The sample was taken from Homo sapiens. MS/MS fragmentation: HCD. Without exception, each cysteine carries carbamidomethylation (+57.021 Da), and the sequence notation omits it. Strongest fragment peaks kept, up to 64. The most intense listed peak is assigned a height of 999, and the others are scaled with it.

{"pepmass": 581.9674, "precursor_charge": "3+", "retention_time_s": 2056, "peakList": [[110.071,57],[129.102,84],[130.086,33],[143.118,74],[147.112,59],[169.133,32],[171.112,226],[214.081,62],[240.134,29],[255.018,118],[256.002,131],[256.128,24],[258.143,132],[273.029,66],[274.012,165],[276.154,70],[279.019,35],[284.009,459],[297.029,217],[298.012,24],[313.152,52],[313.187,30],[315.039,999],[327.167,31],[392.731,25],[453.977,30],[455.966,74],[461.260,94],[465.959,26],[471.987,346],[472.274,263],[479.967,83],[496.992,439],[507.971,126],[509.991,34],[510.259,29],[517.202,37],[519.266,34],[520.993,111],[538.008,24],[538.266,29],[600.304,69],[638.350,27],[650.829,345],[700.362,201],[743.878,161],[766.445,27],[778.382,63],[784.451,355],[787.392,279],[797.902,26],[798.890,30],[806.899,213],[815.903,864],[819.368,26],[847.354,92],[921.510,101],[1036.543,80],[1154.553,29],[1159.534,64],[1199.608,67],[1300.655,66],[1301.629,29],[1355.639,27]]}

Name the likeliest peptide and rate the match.
IGSSVTYDHPSKPVEK
Reliability: very strong, 99%

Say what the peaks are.
immonium H 110.071
y1-H2O 129.102
y1-NH3 130.086
a2 143.118
y1 147.112
b2 171.112
b3-H2O 240.134
b3 258.143
y2 276.154
int(PSK) 313.187
b4-H2O 327.167
y7²⁺ 392.731
y8²⁺ 461.260
y4 472.274
y9-NH3²⁺ 510.259
int(TYDH) 517.202
y10²⁺ 600.304
int(PSKPVE) 638.350
y11²⁺ 650.829
y12²⁺ 700.362
y13²⁺ 743.878
y7-H2O 766.445
y14-H2O²⁺ 778.382
y7 784.451
y14²⁺ 787.392
y15-H2O²⁺ 806.899
y15²⁺ 815.903
y8 921.510
y9 1036.543
y10 1199.608
y11 1300.655